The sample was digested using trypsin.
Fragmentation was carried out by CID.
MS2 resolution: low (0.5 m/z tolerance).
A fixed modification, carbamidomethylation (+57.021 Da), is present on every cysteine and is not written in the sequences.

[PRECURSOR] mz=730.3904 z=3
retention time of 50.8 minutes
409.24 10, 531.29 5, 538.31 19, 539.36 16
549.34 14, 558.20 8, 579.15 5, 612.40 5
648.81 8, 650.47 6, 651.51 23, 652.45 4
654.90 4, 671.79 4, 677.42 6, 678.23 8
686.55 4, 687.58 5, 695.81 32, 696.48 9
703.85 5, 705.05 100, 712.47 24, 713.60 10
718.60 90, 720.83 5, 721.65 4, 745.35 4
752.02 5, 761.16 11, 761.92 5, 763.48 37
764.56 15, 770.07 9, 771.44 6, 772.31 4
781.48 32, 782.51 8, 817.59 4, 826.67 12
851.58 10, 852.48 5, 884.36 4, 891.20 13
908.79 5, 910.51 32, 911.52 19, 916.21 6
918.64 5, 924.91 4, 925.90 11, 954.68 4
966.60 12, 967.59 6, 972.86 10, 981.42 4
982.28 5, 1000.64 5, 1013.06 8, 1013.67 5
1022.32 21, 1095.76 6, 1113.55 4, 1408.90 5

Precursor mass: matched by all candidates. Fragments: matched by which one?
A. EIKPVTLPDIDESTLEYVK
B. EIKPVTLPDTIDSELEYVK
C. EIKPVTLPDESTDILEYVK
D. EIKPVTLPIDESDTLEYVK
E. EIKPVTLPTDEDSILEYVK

Option E. Looking at matched b and y ions, we get 13 for A, 14 for B, 14 for C, 14 for D and 18 for E.

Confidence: near certain, 99%
Explained peaks: {"y3": 409.24, "y4": 538.31, "b5-H2O": 549.34, "b11²⁺": 612.40, "b6-H2O": 650.47, "y5": 651.51, "y5+i": 652.45, "y12²⁺": 705.05, "b7-H2O": 763.48, "b14²⁺": 770.07, "b7": 781.48, "b7+i": 782.51, "b15²⁺": 826.67, "y7": 851.58, "y7+i": 852.48, "b16²⁺": 891.20, "y8": 966.60, "y8+i": 967.59, "b17²⁺": 972.86, "b18²⁺": 1022.32, "y9": 1095.76}